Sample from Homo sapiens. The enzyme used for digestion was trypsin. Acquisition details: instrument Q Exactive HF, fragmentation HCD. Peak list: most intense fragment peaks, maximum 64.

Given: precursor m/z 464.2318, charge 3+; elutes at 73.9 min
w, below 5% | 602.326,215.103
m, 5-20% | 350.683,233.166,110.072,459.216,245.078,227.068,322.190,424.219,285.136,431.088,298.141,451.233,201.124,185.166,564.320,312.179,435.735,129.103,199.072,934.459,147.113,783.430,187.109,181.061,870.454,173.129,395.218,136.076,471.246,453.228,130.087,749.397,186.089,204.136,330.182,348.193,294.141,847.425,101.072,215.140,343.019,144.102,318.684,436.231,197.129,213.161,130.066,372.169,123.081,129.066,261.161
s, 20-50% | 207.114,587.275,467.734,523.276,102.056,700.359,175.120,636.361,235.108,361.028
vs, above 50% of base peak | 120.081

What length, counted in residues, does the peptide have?
It has 11 residues.

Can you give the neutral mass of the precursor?
1389.674 Da; that is (m/z − 1.00728) times 3.

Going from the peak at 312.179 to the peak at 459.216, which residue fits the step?
The interval measures 147.037 and matches methionine (M) with oxidation, residue mass 147.035.

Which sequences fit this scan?
1. EDVLSFIQM(+15.99)HR [high]

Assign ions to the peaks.
y(1)	175.120
y(2)	312.179
y(3)	459.216
y(4)	587.275
y(4)²⁺	294.141
y(5)	700.359
y(5)²⁺	350.683
y(6)	847.425
y(6)²⁺	424.219
y(7)	934.459
y(7)²⁺	467.734
b(2)	245.078
y(3)-CH4SO	395.218
y(4)-CH4SO	523.276
y(5)-CH4SO	636.361
y(5)-CH4SO²⁺	318.684
y(6)-CH4SO	783.430
y(7)-CH4SO²⁺	435.735
b(2)-H2O	227.068
a(1)	102.056
LS-CO internal	173.129
VL-CO internal	185.166
DV-CO internal	187.109
LS internal	201.124
SF-CO internal	207.114
VL internal	213.161
DV internal	215.103
FI-CO internal	233.166
SF internal	235.108
FI internal	261.161
LSF-H2O internal	330.182
LSF internal	348.193
Q immonium	101.072
H immonium	110.072
F immonium	120.081

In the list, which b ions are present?
b2.

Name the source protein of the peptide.
Cap-specific mRNA (nucleoside-2'-O-)-methyltransferase 1 (CMTR1, Q8N1G2), residues 824 to 834.